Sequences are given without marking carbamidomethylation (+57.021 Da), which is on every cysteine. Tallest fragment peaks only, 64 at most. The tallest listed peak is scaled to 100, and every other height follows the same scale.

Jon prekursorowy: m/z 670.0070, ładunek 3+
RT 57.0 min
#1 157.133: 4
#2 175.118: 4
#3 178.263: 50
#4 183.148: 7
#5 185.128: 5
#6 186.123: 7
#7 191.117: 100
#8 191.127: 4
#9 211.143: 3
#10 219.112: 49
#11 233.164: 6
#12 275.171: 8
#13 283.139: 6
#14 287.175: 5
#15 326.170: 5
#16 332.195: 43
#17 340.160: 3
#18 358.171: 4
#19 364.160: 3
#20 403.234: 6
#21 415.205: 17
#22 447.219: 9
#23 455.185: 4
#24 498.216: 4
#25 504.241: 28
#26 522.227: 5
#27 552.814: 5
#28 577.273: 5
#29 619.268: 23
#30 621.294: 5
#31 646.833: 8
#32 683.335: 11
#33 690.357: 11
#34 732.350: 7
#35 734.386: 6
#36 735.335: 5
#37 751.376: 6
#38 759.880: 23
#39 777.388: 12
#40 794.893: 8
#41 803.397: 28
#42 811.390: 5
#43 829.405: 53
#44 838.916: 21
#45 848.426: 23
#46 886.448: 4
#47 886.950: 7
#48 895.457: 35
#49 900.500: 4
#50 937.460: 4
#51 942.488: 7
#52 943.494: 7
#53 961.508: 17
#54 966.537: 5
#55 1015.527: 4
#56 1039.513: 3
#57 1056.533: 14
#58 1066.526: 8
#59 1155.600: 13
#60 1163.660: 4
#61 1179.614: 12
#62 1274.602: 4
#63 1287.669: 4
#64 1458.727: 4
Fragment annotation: 175.118 y1; 403.234 y3; 829.405 y7; 415.205 y7^2; 942.488 y8; 1066.526 b8; 1179.614 b9; 803.397 b13^2; 683.335 y6-17; 811.390 y7-18; 943.494 y8+i
Possible sequences:
- YDRFLNKEIEEAPDIR | 90%
Modifications: none | Formula: C89H138N24O29 | Calculated monoisotopic mass: 2007.0062 Da | Mass error: -3.5 ppm | Matched intensity: 19% | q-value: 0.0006 | Precursor neutral mass: 2006.999 Da

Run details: Sample details: organism: Papio (baboon). Cleaved with trypsin. The peptide ions were fragmented by HCD; the mass spectrometer was Orbitrap Fusion Lumos.